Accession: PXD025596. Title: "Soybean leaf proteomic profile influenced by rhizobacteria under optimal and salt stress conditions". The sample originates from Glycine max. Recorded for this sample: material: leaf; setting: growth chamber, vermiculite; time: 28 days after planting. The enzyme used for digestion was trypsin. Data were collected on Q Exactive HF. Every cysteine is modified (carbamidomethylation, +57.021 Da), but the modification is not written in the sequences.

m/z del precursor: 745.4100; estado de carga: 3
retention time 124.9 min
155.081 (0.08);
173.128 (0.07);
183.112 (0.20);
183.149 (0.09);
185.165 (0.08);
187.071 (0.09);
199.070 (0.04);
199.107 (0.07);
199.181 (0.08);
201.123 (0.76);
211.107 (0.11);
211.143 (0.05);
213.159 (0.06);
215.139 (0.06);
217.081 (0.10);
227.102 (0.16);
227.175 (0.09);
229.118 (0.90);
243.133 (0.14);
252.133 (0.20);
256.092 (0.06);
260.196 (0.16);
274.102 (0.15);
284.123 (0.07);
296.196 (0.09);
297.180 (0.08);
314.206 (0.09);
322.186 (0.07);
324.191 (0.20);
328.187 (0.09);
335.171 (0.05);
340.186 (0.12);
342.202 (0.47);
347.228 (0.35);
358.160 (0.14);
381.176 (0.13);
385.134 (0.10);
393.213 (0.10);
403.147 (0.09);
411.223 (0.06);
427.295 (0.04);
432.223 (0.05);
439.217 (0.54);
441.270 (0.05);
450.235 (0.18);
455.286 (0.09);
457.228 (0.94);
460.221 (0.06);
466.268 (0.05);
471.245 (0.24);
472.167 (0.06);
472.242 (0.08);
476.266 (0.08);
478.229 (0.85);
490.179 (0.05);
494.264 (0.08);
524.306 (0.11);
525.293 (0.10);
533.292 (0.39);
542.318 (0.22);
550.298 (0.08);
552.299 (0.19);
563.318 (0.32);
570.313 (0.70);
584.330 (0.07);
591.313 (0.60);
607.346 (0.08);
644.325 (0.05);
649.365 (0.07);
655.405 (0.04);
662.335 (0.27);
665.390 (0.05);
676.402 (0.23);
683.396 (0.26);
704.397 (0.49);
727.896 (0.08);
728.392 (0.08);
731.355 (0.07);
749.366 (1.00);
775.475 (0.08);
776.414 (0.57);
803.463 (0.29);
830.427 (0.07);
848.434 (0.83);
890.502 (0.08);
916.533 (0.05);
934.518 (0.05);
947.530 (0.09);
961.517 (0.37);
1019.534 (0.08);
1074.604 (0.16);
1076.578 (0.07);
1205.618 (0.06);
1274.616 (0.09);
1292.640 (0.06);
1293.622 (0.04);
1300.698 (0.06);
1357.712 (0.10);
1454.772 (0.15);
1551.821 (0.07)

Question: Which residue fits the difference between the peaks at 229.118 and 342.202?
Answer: The gap comes to 113.084. The residue that fits is leucine or isoleucine (L/I), residue mass 113.084.

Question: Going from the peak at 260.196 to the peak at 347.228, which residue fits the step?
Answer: The two peaks differ by 87.032; this matches serine (S), residue mass 87.032.

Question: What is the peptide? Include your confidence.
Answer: EVIDIIPPGPELLVSEGESIK
Probability correct: 99%

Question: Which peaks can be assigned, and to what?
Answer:
mz,ion
749.366,y7
457.228,b4
229.118,b2
478.229,int(PPGPE)
848.434,y8
201.123,a2
570.313,b5
591.313,int(PPGPEL)
776.414,y15^2
439.217,b4-H2O
342.202,b3
533.292,y5
961.517,y9
347.228,y3
662.335,y6
683.396,b6
542.318,a5
252.133,int(PPG)
324.191,b3-H2O
552.299,b5-H2O
227.102,int(PE)
1074.604,y10
260.196,y2
274.102,int(SEG)
1454.772,y14
243.133,int(EL)
381.176,int(PGPE)
340.186,int(PEL)
211.107,b2-H2O
1357.712,y13
217.081,int(SE)
328.187,int(VID)
187.071,int(EG)
455.286,int(IDII)
403.147,int(SEGE)
227.175,int(II)
183.149,int(IP-CO)
314.206,a3
185.165,int(VI-CO)
199.181,int(II-CO)
476.266,y4
494.264,int(PGPEL)
728.392,y14^2 13C
727.896,y14^2
607.346,int(PGPELL)
155.081,int(PG)
199.107,int(PE-CO)
284.123,int(GPE)
1551.821,y15
731.355,y7-H2O
830.427,y8-H2O
256.092,int(SEG-H2O)
1300.698,y12
215.139,int(EL-CO)
213.159,int(VI)
211.143,int(IP)
441.270,int(VIDI)
665.390,b6-H2O
644.325,y6-H2O
934.518,b9
655.405,a6
199.070,int(SE-H2O)